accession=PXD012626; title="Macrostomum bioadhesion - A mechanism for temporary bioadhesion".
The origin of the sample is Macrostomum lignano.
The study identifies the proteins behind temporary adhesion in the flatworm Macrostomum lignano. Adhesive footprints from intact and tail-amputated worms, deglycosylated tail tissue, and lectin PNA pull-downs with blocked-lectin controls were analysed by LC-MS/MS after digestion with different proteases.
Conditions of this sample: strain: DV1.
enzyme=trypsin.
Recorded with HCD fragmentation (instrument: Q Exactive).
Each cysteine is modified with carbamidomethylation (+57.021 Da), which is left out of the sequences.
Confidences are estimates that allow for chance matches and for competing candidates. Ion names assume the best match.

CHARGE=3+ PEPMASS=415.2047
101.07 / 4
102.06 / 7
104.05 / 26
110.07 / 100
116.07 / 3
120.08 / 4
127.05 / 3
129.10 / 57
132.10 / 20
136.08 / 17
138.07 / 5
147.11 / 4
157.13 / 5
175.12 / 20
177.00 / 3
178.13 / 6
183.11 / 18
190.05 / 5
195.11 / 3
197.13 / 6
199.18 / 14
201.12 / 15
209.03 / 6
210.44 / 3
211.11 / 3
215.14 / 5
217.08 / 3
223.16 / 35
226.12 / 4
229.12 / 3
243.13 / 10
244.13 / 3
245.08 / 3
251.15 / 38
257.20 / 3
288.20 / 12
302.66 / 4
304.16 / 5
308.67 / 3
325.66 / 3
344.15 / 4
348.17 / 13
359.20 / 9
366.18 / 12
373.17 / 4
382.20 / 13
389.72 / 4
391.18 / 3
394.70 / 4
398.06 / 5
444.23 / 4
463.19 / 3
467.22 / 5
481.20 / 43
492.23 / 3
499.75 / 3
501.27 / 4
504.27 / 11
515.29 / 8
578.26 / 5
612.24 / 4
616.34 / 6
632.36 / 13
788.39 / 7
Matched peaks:
| m/z | ion |
|---|---|
| 102.06 | imm. E |
| 104.05 | imm. M |
| 110.07 | imm. H |
| 132.10 | y1 |
| 201.12 | int(LD-CO) |
| 217.08 | int(DE-CO) |
| 223.16 | a2 |
| 229.12 | int(LD) |
| 243.13 | y2-H2O |
| 244.13 | int(KD) |
| 245.08 | int(DE) |
| 251.15 | b2 |
| 257.20 | int(KK) |
| 344.15 | int(LDD) |
| 348.17 | b3-H2O |
| 366.18 | b3 |
| 373.17 | int(KDE) |
| 382.20 | y6 2+ |
| 463.19 | b4-H2O |
| 481.20 | b4 |
| 492.23 | b8 2+ |
| 501.27 | int(KKDE) |
| 504.27 | y4 |
| 612.24 | b5 |
| 632.36 | y5 |
Best match: HLDDMKKDEL
Match probability: 99%
Monoisotopic mass: 1242.5914 Da; Error: +0.7 ppm; Intensity explained: 58%; Bonds covered: 7 of 9; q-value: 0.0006; Observed mass: 1242.592 Da